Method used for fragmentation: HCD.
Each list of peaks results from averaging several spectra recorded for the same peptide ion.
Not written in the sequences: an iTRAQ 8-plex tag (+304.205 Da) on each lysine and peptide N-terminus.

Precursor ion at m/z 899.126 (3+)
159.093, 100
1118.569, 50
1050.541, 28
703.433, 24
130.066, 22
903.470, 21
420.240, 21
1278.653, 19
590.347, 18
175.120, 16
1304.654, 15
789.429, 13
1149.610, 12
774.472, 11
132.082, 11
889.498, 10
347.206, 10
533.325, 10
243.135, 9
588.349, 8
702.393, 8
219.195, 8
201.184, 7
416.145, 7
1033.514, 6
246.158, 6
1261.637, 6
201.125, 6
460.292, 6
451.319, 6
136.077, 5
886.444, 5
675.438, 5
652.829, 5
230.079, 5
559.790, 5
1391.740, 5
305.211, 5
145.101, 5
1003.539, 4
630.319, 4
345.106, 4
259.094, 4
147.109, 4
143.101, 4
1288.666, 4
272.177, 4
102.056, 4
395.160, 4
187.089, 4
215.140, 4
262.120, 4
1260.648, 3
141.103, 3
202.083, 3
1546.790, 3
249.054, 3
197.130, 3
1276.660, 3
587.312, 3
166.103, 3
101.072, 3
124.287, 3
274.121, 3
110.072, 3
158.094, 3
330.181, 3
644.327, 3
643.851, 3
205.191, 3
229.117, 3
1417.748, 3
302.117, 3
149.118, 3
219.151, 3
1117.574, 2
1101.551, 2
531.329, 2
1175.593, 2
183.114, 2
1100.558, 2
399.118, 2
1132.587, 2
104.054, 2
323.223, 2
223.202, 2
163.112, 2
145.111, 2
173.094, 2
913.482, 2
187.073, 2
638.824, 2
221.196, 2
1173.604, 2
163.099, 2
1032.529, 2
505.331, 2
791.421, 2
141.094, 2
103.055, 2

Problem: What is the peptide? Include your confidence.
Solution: DLGIADNDWIEVFNSNGALTAR
Chance of being right: 0.99

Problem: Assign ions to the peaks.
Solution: y1+ = 175.120; y2+ = 246.158; y3+ = 347.206; y4+ = 460.292; y5+ = 531.329; y6+ = 588.349; y7+ = 702.393; y8+ = 789.429; y9+ = 903.470; y10+ = 1050.541; y11+ = 1149.610; y12+ = 1278.653; y13+ = 1391.740; b1+ = 420.240; b2+ = 533.325; b3+ = 590.347; b4+ = 703.433; b5+ = 774.472; b6+ = 889.498; b7+ = 1003.539; b8+ = 1118.569; b9+ = 1304.654; b10+ = 1417.748; b11+ = 1546.790; y1-NH3+ = 158.094; y3-NH3+ = 330.181; y9-NH3+ = 886.444; y10-H2O+ = 1032.529; y10-NH3+ = 1033.514; y11-NH3+ = 1132.587; y12-H2O+ = 1260.648; y12-NH3+ = 1261.637; b8-H2O+ = 1100.558; b8-NH3+ = 1101.551; a2+ = 505.331; a4+ = 675.438; a9+ = 1276.660; int. TA-CO = 145.101; int. TA = 173.094; int. AD = 187.073; int. LT-H2O = 197.130; int. EV-CO = 201.125; int. NS = 202.083; int. LT = 215.140; int. EV = 229.117; int. DN = 230.079; int. IE = 243.135; int. FN = 262.120; int. DW-CO = 274.121; int. DW = 302.117; int. DND = 345.106; int. ADND = 416.145; E immonium = 102.056; W immonium = 159.093; intact tag = 305.211